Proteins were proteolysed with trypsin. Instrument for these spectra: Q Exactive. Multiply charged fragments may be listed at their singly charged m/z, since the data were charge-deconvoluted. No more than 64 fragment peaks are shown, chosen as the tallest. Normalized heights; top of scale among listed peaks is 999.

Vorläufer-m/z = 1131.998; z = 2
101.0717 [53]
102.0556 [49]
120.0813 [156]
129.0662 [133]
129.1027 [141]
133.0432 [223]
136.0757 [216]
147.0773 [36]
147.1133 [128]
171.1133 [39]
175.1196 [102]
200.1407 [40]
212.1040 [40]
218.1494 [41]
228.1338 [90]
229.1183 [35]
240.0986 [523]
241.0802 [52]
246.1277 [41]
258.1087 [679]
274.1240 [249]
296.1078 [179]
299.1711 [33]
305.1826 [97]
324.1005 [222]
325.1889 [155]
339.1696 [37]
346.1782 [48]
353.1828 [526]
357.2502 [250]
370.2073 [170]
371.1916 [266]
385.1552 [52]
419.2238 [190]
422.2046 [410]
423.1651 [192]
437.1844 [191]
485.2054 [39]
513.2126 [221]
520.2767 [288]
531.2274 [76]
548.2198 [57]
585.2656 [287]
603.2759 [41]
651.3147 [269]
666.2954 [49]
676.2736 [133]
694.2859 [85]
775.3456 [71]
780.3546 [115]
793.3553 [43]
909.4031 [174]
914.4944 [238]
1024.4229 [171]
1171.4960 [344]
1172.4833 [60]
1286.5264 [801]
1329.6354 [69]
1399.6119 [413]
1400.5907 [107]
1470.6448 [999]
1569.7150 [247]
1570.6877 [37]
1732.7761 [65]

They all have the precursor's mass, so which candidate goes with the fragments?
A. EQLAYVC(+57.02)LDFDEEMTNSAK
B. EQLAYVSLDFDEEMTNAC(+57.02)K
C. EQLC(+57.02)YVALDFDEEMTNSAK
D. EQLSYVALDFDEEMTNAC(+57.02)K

It is C, EQLC(+57.02)YVALDFDEEMTNSAK.

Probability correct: 99%
Labelled peaks: y13+ 1470.6448 | y11+ 1286.5264 | b2+ 258.1087 | b3-H2O+ 353.1828 | b2-H2O+ 240.0986 | y12+ 1399.6119 | y10+ 1171.4960 | y5+ 520.2767 | y6+ 651.3147 | b3+ 371.1916 | internal-LC(+57.02) 274.1240 | y14+ 1569.7150 | immonium C(cam) 133.0432 | internal-C(+57.02)Y 324.1005 | b4-H2O+ 513.2126 | immonium Y 136.0757 | internal-LC(+57.02)Y 437.1844 | y4+ 419.2238 | internal-C(+57.02)Y-CO 296.1078 | y8+ 909.4031 | y9+ 1024.4229 | immonium F 120.0813 | y1-H2O+ 129.1027 | b5-H2O+ 676.2736 | y1+ 147.1133 | y7+ 780.3546 | y3+ 305.1826 | b5+ 694.2859 | b4+ 531.2274 | b6-H2O+ 775.3456 | y15+ 1732.7761 | immonium Q 101.0717 | b2-NH3+ 241.0802 | a1+ 102.0556 | a5+ 666.2954 | b6+ 793.3553 | y2+ 218.1494 | internal-LC(+57.02)-CO 246.1277 | y2-H2O+ 200.1407 | internal-VA 171.1133 | internal-LD 229.1183